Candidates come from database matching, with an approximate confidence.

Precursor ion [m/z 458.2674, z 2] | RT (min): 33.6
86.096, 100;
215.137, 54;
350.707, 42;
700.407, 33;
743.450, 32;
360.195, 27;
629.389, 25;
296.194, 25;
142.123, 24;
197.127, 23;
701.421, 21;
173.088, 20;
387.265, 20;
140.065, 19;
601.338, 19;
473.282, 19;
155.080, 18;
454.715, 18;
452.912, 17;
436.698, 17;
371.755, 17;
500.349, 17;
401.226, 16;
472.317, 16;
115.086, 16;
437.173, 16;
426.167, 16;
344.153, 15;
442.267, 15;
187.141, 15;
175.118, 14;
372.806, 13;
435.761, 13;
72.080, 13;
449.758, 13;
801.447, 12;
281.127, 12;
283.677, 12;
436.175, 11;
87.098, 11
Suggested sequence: ATNELVIR
Probability: 0.99
Modified residues: none | Formula: C39H70N12O13 | Calculated mass: 914.5185 Da | Matched intensity: 32% | Backbone bonds with an ion: 5 of 7 | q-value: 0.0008 | Order taken from the database: A1-T2, V6-I7
Ion assignments:
86.096 Imm-L/I
743.450 y6
629.389 y5
173.088 b2
387.265 y3
155.080 b2-H2O
500.349 y4
175.118 y1
72.080 Imm-V
449.758 parent-NH3^2

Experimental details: Source organism: Morus alba. The enzyme used for digestion was trypsin. Run on 6550 iFunnel Q-TOF LC/MS, fragmented with CID.